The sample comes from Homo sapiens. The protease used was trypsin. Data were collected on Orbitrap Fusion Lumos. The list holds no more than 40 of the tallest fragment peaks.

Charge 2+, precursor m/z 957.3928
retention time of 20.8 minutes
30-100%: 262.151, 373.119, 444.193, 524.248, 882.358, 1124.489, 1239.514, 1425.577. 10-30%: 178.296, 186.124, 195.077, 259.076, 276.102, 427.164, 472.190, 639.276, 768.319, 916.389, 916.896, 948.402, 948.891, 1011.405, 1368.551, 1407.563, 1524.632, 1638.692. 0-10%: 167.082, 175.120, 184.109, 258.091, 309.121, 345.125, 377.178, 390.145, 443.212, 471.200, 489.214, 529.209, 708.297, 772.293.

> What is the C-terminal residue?
R = arginine.

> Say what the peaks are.
- 1425.58: y12
- 262.15: y2
- 373.12: b3-NH3
- 1124.49: y9
- 1239.51: y10
- 882.36: y7
- 524.25: y4
- 472.19: b4-NH3
- 948.89: precursor-NH3++
- 259.08: b2-NH3
- 1011.41: y8
- 1368.55: y11
- 1638.69: y14
- 639.28: y5
- 276.10: b2
- 1407.56: y12-H2O
- 768.32: y6
- 258.09: b2-H2O
- 390.15: b3
- 471.20: b4-H2O
- 377.18: y3
- 489.21: b4
- 529.21: b5-NH3
- 175.12: y1
- 772.29: b7-H2O

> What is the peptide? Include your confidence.
QM(ox)NVGEDLENEDFDSR
Match probability: 0.99